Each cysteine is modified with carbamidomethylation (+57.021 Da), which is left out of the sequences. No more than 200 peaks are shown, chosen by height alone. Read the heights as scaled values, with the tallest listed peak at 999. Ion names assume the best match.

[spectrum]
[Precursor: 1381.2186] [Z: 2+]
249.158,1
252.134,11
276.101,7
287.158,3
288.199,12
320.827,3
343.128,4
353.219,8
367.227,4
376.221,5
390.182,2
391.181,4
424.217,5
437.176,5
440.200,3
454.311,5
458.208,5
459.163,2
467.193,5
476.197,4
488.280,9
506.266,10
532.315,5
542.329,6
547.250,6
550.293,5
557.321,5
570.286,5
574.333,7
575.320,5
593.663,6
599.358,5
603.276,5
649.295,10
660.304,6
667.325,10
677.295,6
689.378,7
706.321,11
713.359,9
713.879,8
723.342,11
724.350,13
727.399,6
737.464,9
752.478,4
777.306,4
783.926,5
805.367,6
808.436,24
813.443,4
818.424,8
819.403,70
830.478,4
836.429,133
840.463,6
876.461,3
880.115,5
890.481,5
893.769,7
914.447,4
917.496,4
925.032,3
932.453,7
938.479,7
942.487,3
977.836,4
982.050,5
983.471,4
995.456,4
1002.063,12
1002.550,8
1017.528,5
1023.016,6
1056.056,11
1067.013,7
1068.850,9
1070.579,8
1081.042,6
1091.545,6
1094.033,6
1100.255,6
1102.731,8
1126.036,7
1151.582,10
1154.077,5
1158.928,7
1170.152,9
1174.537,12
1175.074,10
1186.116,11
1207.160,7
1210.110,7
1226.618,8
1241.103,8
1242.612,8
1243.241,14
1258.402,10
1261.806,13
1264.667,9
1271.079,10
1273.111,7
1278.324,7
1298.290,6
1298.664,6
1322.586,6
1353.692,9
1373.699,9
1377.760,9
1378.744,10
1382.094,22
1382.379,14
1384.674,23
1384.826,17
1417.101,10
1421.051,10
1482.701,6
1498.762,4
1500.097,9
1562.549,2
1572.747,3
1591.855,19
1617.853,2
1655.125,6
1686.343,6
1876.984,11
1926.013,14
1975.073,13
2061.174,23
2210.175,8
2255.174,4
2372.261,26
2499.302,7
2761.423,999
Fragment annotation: 2761.423 (parent), 836.429 (b8), 819.403 (b8-17), 2372.261 (y21), 808.436 (a8), 1384.674 (y12), 1926.013 (y17), 1174.537 (y10), 706.321 (b7-17), 723.342 (b7), 1151.582 (b11), 649.295 (b6-17), 1377.760 (b13), 1264.667 (b12), 818.424 (b8-18), 574.333 (y5)
Peptide: NFGAYLGLPAFLLPLNQEDNTNLAR (90%)
Modified residues: none
Elemental formula: C126H193N33O37
Theoretical neutral mass: 2760.4235 Da
Bonds covered: 8 of 24
Protein match: Protein arginine N-methyltransferase 5 (Prmt5, Q8CIG8)
Specificity: one end was not made by the enzyme
Residues whose order the peaks leave open: N1-A4, Y5-G7, P9-F11, P14-L15, N16-N20, T21-R25

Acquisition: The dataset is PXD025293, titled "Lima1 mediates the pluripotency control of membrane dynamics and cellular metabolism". The analysed material came from Mus musculus. Proximity-biotinylated lysates (1 mg) digested with LysC/trypsin; biotinylated peptides enriched with anti-biotin antibody beads; C18 Stage tips; nanoElute C18 90 min gradient; timsTOF Pro positive mode PASEF. Experimental condition: treatment: proximity-dependent biotinylation of Lima1 interactors; extract: anti-biotin antibody enrichment of biotinylated peptides. Cleaved with trypsin. Spectra were acquired on timsTOF Pro. The software merged each recognised isotope cluster into one peak at charge 1.